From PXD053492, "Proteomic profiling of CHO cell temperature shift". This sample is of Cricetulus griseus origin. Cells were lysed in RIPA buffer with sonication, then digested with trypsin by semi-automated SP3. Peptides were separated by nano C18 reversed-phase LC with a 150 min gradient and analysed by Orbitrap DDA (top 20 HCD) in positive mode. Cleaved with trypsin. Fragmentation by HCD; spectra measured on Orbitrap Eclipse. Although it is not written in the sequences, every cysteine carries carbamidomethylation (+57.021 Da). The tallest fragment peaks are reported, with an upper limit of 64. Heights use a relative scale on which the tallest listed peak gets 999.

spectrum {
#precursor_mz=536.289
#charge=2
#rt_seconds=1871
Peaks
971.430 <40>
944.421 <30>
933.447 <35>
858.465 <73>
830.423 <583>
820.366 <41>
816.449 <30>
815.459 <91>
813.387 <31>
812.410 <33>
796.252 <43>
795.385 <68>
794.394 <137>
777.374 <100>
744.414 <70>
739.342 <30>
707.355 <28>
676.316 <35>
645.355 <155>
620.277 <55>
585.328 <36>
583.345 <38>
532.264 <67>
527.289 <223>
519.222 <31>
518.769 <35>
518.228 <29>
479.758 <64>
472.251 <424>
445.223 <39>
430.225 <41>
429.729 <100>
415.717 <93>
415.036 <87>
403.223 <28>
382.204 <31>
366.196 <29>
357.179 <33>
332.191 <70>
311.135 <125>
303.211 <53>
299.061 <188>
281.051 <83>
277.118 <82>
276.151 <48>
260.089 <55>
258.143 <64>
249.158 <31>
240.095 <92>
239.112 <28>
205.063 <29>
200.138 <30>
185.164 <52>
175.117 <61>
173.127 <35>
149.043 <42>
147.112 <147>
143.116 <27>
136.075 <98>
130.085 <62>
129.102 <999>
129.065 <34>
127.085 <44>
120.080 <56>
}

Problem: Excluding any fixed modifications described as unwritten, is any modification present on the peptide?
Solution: No, none.

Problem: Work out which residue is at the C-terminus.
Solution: Lysine (K)

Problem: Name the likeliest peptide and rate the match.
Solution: QQAVLENAAK
Estimated probability: 90%

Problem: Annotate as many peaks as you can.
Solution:
y1	147.112
y4	403.223
y5	532.264
y6	645.355
y7	744.414
y8	815.459
y9++	472.251
y1-H2O	129.102
y1-NH3	130.085
y2-H2O	200.138
b2-H2O	239.112
b2-NH3	240.095
b3-NH3	311.135
p-H2O++	527.289

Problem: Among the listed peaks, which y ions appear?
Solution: y1, y4, y5, y6, y7, y8 and y9.

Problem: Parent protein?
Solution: Exosome complex component 10 (H671_2g6267, A0A061IDI5), residues 769 to 778 (not unique: other genes encoding it, 2).

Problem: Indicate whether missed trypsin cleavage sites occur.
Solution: It has none.

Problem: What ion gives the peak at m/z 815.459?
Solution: The ion at m/z 815.459 is y8, corresponding to the last 8 residues (AVLENAAK), charge 1+.